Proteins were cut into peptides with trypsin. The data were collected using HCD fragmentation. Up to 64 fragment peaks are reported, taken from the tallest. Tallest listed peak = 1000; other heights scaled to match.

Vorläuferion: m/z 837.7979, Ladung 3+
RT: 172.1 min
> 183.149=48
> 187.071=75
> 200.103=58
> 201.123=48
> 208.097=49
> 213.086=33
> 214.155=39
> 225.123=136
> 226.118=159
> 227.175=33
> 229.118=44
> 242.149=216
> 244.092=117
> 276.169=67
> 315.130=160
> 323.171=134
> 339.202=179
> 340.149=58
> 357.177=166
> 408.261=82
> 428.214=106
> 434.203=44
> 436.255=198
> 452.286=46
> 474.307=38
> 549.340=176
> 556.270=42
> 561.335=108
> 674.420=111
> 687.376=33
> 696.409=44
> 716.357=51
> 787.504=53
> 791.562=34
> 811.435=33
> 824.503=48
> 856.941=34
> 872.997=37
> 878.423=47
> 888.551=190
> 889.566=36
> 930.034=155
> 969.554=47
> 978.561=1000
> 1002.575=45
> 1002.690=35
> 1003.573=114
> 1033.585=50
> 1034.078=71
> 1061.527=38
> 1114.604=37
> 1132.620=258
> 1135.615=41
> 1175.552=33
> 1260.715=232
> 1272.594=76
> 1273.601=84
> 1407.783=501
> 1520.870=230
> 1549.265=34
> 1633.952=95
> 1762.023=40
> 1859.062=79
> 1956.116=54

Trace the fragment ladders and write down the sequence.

With a charge of 3+, the precursor at m/z 837.7979 amounts to 2510.372 Da as a neutral molecule.

y series, read from the C-terminus, beginning at water plus a proton (19.018):
y 474.307: +455.289 = a stretch of undetermined residues
y 561.335: +87.028 = S
y 674.420: +113.085 = L/I
y 787.504: +113.084 = L/I
y 888.551: +101.047 = T
y 1003.573: +115.022 = D
y 1132.620: +129.047 = E
y 1260.715: +128.095 = K
y 1407.783: +147.068 = F
y 1520.870: +113.087 = L/I
y 1633.952: +113.082 = L/I
y 1762.023: +128.071 = Q
y 1859.062: +97.039 = P
y 1956.116: +97.054 = P
MH+ minus the last y ion: 555.26 = a stretch of undetermined residues

b series read N-terminus first; origin at a proton (1.007):
b2 242.149: +241.142 = possibly L/I + Q (order not shown)
b3 357.177: +115.028 = D
b4 428.214: +71.037 = A
b5 556.270: +128.056 = Q

That gives <gap 241.142>DAQPPQLLFKEDTLLS<gap 455.289>; these steps do not settle the rest. Leu and Ile weigh the same, so both are written L.

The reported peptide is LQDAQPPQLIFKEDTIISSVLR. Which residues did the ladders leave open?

- LQ: calculated 241.143, observed 241.142
- SVLR: calculated 455.286, observed 455.289
Whole peptide: calculated 2510.374 Da, measured 2510.372.

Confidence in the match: 0.99
Assignments:
ion	m/z
int DA	187.071
int AQ	200.103
int IS	201.123
a2	214.155
b2-NH3	225.123
int QP	226.118
int LI	227.175
b2	242.149
int QD	244.092
int FK	276.169
int QDA	315.130
int QPP	323.171
int PQL	339.202
b3-NH3	340.149
b3	357.177
b4	428.214
int PPQL	436.255
int PQLI	452.286
y4	474.307
int PPQLI	549.340
b5	556.270
y5	561.335
y6	674.420
int PPQLIF	696.409
y7	787.504
y15-NH3++	872.997
y8	888.551
y16++	930.034
y17-H2O++	969.554
y17++	978.561
y9	1003.573
y18-H2O++	1033.585
y18-NH3++	1034.078
y10-H2O	1114.604
y10	1132.620
y20++	1135.615
y11	1260.715
y12	1407.783
y13	1520.870
y14	1633.952
y15	1762.023
y16	1859.062
y17	1956.116